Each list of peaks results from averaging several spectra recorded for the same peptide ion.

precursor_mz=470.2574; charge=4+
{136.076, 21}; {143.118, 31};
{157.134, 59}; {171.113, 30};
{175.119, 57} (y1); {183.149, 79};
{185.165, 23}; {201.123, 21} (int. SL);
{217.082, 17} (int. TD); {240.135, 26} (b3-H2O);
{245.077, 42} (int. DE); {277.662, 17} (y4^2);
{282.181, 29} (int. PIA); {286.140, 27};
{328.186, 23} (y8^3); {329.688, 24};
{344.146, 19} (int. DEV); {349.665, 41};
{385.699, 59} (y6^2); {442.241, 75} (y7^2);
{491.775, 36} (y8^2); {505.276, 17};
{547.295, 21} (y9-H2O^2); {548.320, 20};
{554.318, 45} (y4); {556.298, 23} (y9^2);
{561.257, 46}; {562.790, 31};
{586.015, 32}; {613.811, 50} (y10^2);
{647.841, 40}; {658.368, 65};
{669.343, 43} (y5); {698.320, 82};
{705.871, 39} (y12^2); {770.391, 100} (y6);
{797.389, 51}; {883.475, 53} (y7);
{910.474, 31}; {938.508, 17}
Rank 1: GSLPIALDEVITDGH[Carbamidomethyl]KR (80%); GSLPIALDEVITDGHK[Carbamidomethyl]R (15%)
Same sequence; the site is what is uncertain.
Protein match: Bifunctional aldehyde-alcohol dehydrogenase AdhE (adhE, P0A9Q7)
Protein positions: 465-481

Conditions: The material is from Escherichia coli. Precursors were fragmented using HCD.